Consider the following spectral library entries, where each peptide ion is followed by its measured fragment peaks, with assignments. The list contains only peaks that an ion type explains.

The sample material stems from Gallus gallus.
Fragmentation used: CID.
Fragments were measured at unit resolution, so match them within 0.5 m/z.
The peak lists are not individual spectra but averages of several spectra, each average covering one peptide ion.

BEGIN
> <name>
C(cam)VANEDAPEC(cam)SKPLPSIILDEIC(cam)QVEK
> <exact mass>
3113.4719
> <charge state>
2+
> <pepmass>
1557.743
          MZ        Abund        label
       663.3            4           y5
       743.2            4        b7-17
       776.2            3           y6
       887.3            3        y7-18
       905.3           21           y7
       906.3            6       y7 M+1
      1020.3            5           y8
      1133.3            7           y9
      1134.3            3       y9 M+1
      1178.2           18        y20^2
      1204.7            8     y21-18^2
      1213.7          100        y21^2
      1246.3            7          y10
      1247.4            3      y10 M+1
      1271.1            9        y22^2
      1359.6            3          y11
      1361.3            4          b12
      1428.2            8        y25^2
      1526.5            4       y13-17
      1543.4           18   y13 or a14
      1753.8           46          y15
      1881.9            5          y16
      1882.8            3      y16 M+1
      1969.0            4          y17
      1969.8            4      y17 M+1
END
Estimated confidence: confident, 99%

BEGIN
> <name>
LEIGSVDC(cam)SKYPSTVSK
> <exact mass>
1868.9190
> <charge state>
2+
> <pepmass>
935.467
          MZ        Abund        label
       472.2            7           a5
       581.2            5        b6-18
       600.4            9        y6-18
       618.4           72           y6
       619.5           19       y6 M+1
       714.4            8           b7
       729.5           10        y13^2
       758.0           39        y14^2
       763.4            7        y7-18
       781.4           40           y7
       782.4           15       y7 M+1
       814.6          100        y15^2
       879.3            8        y16^2
       909.5           13           y8
       910.5            5       y8 M+1
       996.5           10           y9
       997.5            5       y9 M+1
      1089.4           17          b10
      1090.3            8      b10 M+1
      1138.5            4       y10-18
      1139.5            6       y10-17
      1156.6           39          y10
      1157.5           20      y10 M+1
      1234.5           33       b11-18
      1235.5           21   b11-18 M+1
      1252.6           44          b11
      1253.6           31      b11 M+1
      1271.5           42          y11
      1272.6           20      y11 M+1
      1370.5            9          y12
      1371.7            5      y12 M+1
      1457.7            5          y13
      1514.6           10          y14
      1515.6            7      y14 M+1
      1618.8            4       b15-18
END
Estimated confidence: confident, 99%

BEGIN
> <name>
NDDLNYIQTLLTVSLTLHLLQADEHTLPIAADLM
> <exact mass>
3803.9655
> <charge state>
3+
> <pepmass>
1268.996
          MZ        Abund        label
       730.3           23           y7
      1151.6           27        y21^2
      1181.9           72        b32^3
      1201.2            9        y22^2
      1219.4           69        b33^3
      1251.7           28        y23^2
      1308.5           14        y24^2
      1404.8           16          b12
      1415.3           24        y26^2
      1479.5           51        y27^2
      1529.3           32     b27-18^2
      1536.1           76        y28^2
      1538.3          100        b27^2
      1617.7           48        y29^2
      1643.4           49        b29^2
      1674.3           60        y30^2
      1679.0           32        b30^2
      1714.8           30        b31^2
      1730.9           16        y31^2
      1772.2           24        b32^2
      1788.9           17        y32^2
END
Estimated confidence: confident, 99%

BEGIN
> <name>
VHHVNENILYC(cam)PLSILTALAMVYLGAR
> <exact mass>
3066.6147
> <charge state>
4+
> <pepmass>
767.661
          MZ        Abund        label
       246.2            6           y2
       303.2           17           y3
       416.3           11           y4
       472.4           10         b8^2
       529.0           15         b9^2
       579.4           24           y5
       580.4            5       y5 M+1
       610.5           16        b10^2
       678.4           12           y6
       679.5            3       y6 M+1
       690.6           16        b11^2
       753.8           35        b20^3
       797.7           13        b21^3
       809.5           16           y7
       810.5            5       y7 M+1
       839.1            3        b14^2
       845.2            3        y16^2
       880.5            9           y8
       881.5            3       y8 M+1
       885.0           51        b23^3
       886.5            3     b15-18^2
       895.5            3        b15^2
       922.7          100        b24^3
       925.1            6        y17^2
       941.7           97        b25^3
       943.5            5           b8
       952.0            4        b16^2
       965.3           17        b26^3
       993.6            4           y9
      1002.7            4        b17^2
      1006.6           11        y18^2
      1038.3           13        b18^2
      1056.5            3           b9
      1063.1            6        y19^2
      1094.7            7        b19^2
      1130.3           20        b20^2
      1195.8           16        b21^2
      1245.3           15        b22^2
      1326.9           15        b23^2
END
Estimated confidence: confident, 99%

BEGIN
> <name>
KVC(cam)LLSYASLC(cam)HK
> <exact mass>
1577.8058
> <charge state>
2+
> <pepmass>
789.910
          MZ        Abund        label
       444.3           16           y3
       501.4            7           b4
       557.4           11           y4
       586.4            9           a5
       614.4           29           b5
       615.4            7       b5 M+1
       644.4           33           y5
       645.4            7       y5 M+1
       676.5           40        y11^2
       683.5            7        b6-18
       697.4            8        y6-18
       701.4           14           b6
       715.4           34           y6
       716.8           48 b12^2 or y12-18^2
       726.1          100        y12^2
       781.1           72  parent-18^2
       860.4            7        y7-18
       864.4           17           b7
       878.4           35           y7
       879.5           10       y7 M+1
       935.5           24           b8
       936.5            9       b8 M+1
       947.4           16        y8-18
       965.4           91           y8
       966.5           30       y8 M+1
      1022.5            9           b9
      1060.5            8        y9-18
      1078.5           45           y9
      1079.6           16       y9 M+1
      1117.6            6       b10-18
      1135.5           23          b10
      1136.6           10      b10 M+1
      1191.6           19          y10
      1192.6            9      y10 M+1
      1295.6           29          b11
      1296.6           14      b11 M+1
      1351.6           21          y11
      1352.6           10      y11 M+1
      1432.7           14          b12
      1433.6            8      b12 M+1
      1450.8            8          y12
END
Estimated confidence: confident, 99%